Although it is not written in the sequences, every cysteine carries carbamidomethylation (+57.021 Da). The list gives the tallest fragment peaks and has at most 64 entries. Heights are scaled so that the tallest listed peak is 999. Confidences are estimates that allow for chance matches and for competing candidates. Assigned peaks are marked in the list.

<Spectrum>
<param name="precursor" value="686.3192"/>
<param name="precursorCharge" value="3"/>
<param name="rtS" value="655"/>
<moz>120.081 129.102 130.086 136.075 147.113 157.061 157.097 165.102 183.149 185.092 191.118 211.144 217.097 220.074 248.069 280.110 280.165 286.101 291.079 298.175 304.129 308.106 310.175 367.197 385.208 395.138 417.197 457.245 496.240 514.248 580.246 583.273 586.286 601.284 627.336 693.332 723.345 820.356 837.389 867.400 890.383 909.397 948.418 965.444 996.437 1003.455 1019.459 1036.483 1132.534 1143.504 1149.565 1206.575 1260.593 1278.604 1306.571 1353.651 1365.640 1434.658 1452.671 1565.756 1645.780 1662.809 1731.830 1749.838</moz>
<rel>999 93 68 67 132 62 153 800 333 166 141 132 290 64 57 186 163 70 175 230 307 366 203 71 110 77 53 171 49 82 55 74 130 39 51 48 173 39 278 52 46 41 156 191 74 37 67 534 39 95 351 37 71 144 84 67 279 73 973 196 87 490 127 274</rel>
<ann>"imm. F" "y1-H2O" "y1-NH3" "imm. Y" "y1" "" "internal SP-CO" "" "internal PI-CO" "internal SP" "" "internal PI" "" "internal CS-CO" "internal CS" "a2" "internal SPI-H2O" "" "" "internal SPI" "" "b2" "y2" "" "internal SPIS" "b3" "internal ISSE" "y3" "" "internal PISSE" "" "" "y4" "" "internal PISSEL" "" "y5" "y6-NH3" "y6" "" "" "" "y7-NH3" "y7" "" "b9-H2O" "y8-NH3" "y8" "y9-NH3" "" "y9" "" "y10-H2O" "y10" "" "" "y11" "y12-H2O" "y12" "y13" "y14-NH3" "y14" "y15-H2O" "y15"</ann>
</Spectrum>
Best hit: FCSPISSELAQNHEFYK
Chance of being right: 0.99
Elemental formula: C92H133N23O29S | Monoisotopic mass: 2055.9360 Da | Observed mass: 2055.936 Da | Stretches of unproven order: F1-C2

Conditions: Cleavage enzyme: trypsin. Mass spectrometer used: Orbitrap Fusion Lumos.